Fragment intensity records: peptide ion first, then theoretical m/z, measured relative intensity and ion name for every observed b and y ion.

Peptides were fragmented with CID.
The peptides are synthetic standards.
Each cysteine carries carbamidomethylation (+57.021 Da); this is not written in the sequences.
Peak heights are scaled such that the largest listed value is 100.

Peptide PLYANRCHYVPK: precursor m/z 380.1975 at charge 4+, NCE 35
(147.113 4) y1,
(211.144 9) b2,
(244.166 29) y2,
(253.652 8) y4 2+,
(338.164 16) b8 3+,
(343.234 14) y3,
(358.198 2) b6 2+,
(374.207 11) b3,
(392.519 13) b9 3+,
(402.197 4) y6 2+,
(425.541 18) b10 3+,
(436.549 100) y10 3+,
(438.213 2) b7 2+,
(445.245 2) b4,
(474.243 72) y11 3+,
(480.248 2) y7 2+,
(506.297 37) y4,
(537.269 5) y8 2+,
(572.788 21) y9 2+,
(588.274 22) b9 2+,
(637.809 30) b10 2+,
(654.319 8) y10 2+

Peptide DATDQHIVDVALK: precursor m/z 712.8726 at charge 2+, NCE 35
(260.197 15) y2,
(288.119 4) b3,
(331.234 17) y3,
(379.245 4) y7 2+,
(391.177 4) b7 2+,
(403.146 11) b4,
(430.302 100) y4,
(447.774 4) y8 2+,
(498.225 9) b9 2+,
(511.803 15) y9 2+,
(531.205 9) b5,
(545.329 39) y5,
(547.759 9) b10 2+,
(569.317 22) y10 2+,
(583.278 7) b11 2+,
(619.841 52) y11 2+,
(644.398 67) y6,
(655.359 87) y12 2+,
(668.263 37) b6,
(757.482 57) y7,
(781.348 46) b7,
(880.416 35) b8,
(894.541 63) y8,
(995.443 100) b9,
(1022.599 24) y9,
(1094.511 24) b10,
(1137.626 13) y10,
(1165.548 35) b11,
(1238.674 4) y11,
(1278.632 26) b12

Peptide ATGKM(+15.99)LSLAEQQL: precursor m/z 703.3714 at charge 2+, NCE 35
(260.160 11) y2,
(353.184 3) b7 2+,
(358.208 2) b4,
(388.219 12) y3,
(409.726 1) b8 2+,
(505.244 5) b5,
(509.766 4) b10 2+,
(517.262 13) y4,
(573.795 14) b11 2+,
(588.299 46) y5,
(617.329 16) y11 2+,
(618.328 41) b6,
(637.824 100) b12 2+,
(667.853 6) y12 2+,
(788.415 28) y7,
(818.444 76) b8,
(889.481 64) b9,
(901.499 5) y8,
(1018.524 43) b10,
(1048.534 4) y9,
(1146.582 35) b11,
(1233.651 3) y11

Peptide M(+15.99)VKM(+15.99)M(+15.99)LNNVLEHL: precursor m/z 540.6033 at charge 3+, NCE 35
(199.605 3) y3 2+,
(247.111 5) b2,
(256.147 2) y4 2+,
(261.624 3) b4 2+,
(269.161 6) y2,
(305.682 1) y5 2+,
(335.142 11) b5 2+,
(362.703 3) y6 2+,
(375.206 3) b3,
(391.684 25) b6 2+,
(398.203 14) y3,
(419.725 5) y7 2+,
(448.706 35) b7 2+,
(476.267 33) y8 2+,
(505.727 41) b8 2+,
(511.287 100) y4,
(522.241 64) b4,
(549.784 1) y9 2+,
(555.261 68) b9 2+,
(610.356 28) y5,
(611.803 16) b10 2+,
(623.302 6) y10 2+,
(669.277 14) b5,
(676.325 9) b11 2+,
(687.349 52) y11 2+,
(724.399 38) y6,
(736.884 16) y12 2+,
(744.854 34) b12 2+,
(782.361 7) b6,
(838.442 27) y7,
(896.404 4) b7,
(951.526 3) y8

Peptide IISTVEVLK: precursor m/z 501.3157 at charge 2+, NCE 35
(227.175 26) b2,
(314.207 2) b3,
(488.308 2) y4,
(587.376 3) y5,
(688.424 4) y6,
(775.456 100) y7,
(855.519 1) b8,
(888.540 2) y8

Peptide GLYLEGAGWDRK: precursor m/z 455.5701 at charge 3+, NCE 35
(171.113 6) b2,
(303.214 1) y2,
(334.176 3) b3,
(395.204 2) y7 2+,
(459.725 2) y8 2+,
(516.267 19) y9 2+,
(597.799 100) y10 2+

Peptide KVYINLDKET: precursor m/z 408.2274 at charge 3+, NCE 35
(120.066 6) y1,
(228.171 10) b2,
(246.619 2) y4 2+,
(249.108 2) y2,
(252.663 10) b4 2+,
(303.161 31) y5 2+,
(309.684 33) b5 2+,
(360.182 29) y6 2+,
(366.226 48) b6 2+,
(377.203 37) y3,
(391.234 95) b3,
(416.724 2) y7 2+,
(423.740 4) b7 2+,
(487.787 4) b8 2+,
(492.230 100) y4,
(498.256 4) y8 2+,
(504.318 49) b4,
(547.790 5) y9 2+,
(552.308 65) b9 2+,
(605.314 46) y5,
(618.361 69) b5,
(719.357 4) y6

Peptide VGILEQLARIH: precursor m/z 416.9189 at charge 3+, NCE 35
(156.077 3) y1,
(157.097 5) b2,
(269.161 2) y2,
(270.181 7) b3,
(369.224 4) y6 2+,
(383.265 3) b4,
(425.262 5) y3,
(433.746 13) y7 2+,
(490.288 65) y8 2+,
(490.798 40) b9 2+,
(496.299 5) y4,
(546.830 49) y9 2+,
(547.340 40) b10 2+,
(575.341 100) y10 2+,
(609.383 3) y5,
(640.366 2) b6,
(737.442 1) y6,
(824.488 2) b8

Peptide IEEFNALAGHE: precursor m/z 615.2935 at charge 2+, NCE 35
(243.134 36) b2,
(285.119 6) y2,
(299.153 3) y6 2+,
(342.141 28) y3,
(356.175 2) y7 2+,
(372.177 14) b3,
(413.178 51) y4,
(429.709 4) y8 2+,
(494.230 4) y9 2+,
(519.245 18) b4,
(526.262 66) y5,
(541.767 21) b10 2+,
(558.751 12) y10 2+,
(597.299 91) y6,
(633.288 7) b5,
(704.325 14) b6,
(711.342 32) y7,
(817.409 20) b7,
(858.410 45) y8,
(888.446 16) b8,
(945.468 3) b9,
(987.453 100) y9,
(1082.526 8) b10,
(1116.496 9) y10

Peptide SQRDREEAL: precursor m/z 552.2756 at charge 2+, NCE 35
(203.139 5) y2,
(216.098 5) b2,
(322.167 13) b5 2+,
(372.199 21) b3,
(386.688 28) b6 2+,
(444.730 8) y7 2+,
(451.210 59) b7 2+,
(486.728 46) b8 2+,
(487.226 100) b4,
(508.760 5) y8 2+,
(617.325 67) y5,
(643.327 5) b5,
(732.352 15) y6